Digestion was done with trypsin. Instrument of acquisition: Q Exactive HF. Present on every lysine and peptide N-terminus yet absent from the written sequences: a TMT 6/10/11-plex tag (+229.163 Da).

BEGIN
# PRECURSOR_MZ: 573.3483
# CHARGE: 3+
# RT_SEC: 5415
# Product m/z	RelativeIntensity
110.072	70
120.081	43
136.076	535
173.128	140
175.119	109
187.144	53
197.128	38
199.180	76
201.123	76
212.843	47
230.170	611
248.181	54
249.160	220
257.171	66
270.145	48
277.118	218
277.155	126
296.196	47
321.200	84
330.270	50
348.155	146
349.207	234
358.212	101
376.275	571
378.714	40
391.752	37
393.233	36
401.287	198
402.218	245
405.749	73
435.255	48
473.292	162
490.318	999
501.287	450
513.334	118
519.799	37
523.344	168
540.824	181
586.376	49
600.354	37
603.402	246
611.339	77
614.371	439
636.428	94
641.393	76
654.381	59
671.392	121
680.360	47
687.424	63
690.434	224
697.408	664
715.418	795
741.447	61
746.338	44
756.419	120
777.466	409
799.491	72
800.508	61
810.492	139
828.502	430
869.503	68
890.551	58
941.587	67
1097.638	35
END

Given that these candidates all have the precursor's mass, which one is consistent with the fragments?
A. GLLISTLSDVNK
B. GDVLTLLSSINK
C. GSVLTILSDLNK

Best fit: B

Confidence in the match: 0.99
Explained peaks:
376.275,y1
490.318,y2
603.402,y3
690.434,y4
777.466,y5
890.551,y6
402.218,b2
501.287,b3
614.371,b4
715.418,b5
828.502,b6
941.587,b7
586.376,y3-17
697.408,b5-18
810.492,b6-18
1097.638,b9-18
473.292,a3
687.424,a5
800.508,a6
173.128,LS-28 internal
201.123,LS internal
230.170,cleaved tag